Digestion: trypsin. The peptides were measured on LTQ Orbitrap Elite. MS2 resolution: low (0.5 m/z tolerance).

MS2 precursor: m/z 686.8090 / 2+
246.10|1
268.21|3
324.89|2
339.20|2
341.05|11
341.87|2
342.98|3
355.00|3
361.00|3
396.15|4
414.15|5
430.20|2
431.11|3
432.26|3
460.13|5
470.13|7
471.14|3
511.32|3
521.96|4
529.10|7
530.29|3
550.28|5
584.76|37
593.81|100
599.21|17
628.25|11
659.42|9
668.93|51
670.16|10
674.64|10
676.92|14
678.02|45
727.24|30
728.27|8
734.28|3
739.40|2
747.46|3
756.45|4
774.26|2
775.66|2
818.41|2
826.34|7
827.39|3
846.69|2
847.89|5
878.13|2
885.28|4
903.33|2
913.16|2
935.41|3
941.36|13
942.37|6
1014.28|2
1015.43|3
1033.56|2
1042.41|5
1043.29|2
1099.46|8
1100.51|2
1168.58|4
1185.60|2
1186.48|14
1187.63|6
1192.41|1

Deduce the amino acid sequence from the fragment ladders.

The neutral mass of the precursor (m/z 686.8090, 2+) is 1371.603 Da.

The y ions, taken from the C-terminus, build up from water plus a proton (19.018):
y ion 341.05: +322.03 = an unresolved gap
y ion 470.13: +129.08 = E
y ion 599.21: +129.08 = E
y ion 727.24: +128.03 = K/Q
y ion 826.34: +99.10 = V
y ion 941.36: +115.02 = D
y ion 1042.41: +101.05 = T
y ion 1099.46: +57.05 = G
y ion 1186.48: +87.02 = S
From the last y ion to the intact peptide (MH+): 186.13 = a gap (could be W, or A + D, or E + G, or S + V, in either order)

From a start of one proton (1.007), the b ions read from the N-terminal end:
b ion 774.26: +773.25 = an unresolved gap
b ion 903.33: +129.07 = E
b ion 1192.41: +289.08 = a gap (could be C(+57.02) + E, in either order)
Whole peptide (MH+, less water) minus the last b ion: 162.19 = an unresolved gap

Joining the ladders at b 1192.41 and y 341.05: 159.84 = C(+57.02)

Partial sequence: <186.13>SGTDV(K/Q)EEC[+57.0215]<162.19>.

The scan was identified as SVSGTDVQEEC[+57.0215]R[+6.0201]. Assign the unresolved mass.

Gap 186.13 -> SV (186.100)
Gap 162.19 -> R[+6.0201] (162.121)
Whole peptide: calculated 1371.603 Da, measured 1371.603.

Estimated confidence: 0.99
Explained peaks: y2 341.05 | y3 470.13 | y4 599.21 | y5 727.24 | y6 826.34 | y7 941.36 | y8 1042.41 | y9 1099.46 | y9++ 550.28 | y10 1186.48 | y10++ 593.81 | b8 774.26 | b9 903.33 | b11 1192.41 | y10-H2O++ 584.76 | b5-H2O 414.15 | b6-H2O 529.10 | b7-H2O 628.25 | b8-H2O 756.45 | b9-H2O 885.28 | b10-NH3 1015.43 | a3 246.10 | precursor-H2O++ 678.02 | b6-H2O M+1 530.29 | y5 M+1 728.27 | y6 M+1 827.39 | y7 M+1 942.37 | y8 M+1 1043.29 | y9 M+1 1100.51 | y10 M+1 1187.63